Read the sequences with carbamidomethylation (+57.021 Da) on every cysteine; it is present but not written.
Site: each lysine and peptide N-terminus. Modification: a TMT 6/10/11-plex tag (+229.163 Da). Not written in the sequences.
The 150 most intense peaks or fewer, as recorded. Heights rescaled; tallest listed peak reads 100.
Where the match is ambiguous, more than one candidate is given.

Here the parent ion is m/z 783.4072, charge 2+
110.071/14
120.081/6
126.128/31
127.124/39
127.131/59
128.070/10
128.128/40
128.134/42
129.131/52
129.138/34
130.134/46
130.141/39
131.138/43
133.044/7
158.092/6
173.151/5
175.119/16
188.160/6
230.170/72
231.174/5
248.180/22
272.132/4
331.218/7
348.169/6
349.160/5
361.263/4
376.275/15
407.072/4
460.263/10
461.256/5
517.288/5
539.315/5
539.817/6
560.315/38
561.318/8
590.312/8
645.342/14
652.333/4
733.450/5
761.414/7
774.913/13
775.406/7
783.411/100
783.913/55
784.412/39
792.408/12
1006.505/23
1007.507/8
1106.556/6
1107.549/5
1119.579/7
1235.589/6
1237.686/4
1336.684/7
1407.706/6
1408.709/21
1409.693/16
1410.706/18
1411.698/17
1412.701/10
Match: TEGQFVDLTGNR [99%]
Modifications: only the fixed ones
Molecular formula: C64[13C]4H109N18[15N]O23
Theoretical neutral mass: 1564.8048 Da
Share of listed intensity explained: 77%
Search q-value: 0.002
From protein: Mannose-binding protein C (MBL2, P11226)
Residues: 191-202
Protein's organism: Homo sapiens
Matched peaks: 120.08 imm(F), 126.13 reporter, 127.12 reporter, 127.13 reporter, 128.13 reporter, 128.13 reporter, 129.13 reporter, 129.14 reporter, 130.13 reporter, 130.14 reporter, 131.14 reporter, 158.09 y(1)-NH3, 175.12 y(1), 230.17 cleaved tag, 231.17 cleaved tag isotope, 272.13 y(2)-NH3, 331.22 b(1), 460.26 b(2), 517.29 b(3), 560.32 y(5), 561.32 y(5) isotope, 645.34 b(4), 783.41 precursor^2, 783.91 precursor^2 isotope, 784.41 precursor^2 2nd isotope, 792.41 b(5), 1006.51 b(7), 1007.51 b(7) isotope, 1106.56 y(10), 1119.58 b(8), 1235.59 y(11)

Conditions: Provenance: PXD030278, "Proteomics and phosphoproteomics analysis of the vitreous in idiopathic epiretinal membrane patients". This sample is of Homo sapiens origin. The sample: material: vitreous humor. Enzymatic digestion was performed using trypsin. For these measurements the instrument was Orbitrap Exploris 480 and fragmentation was done by HCD.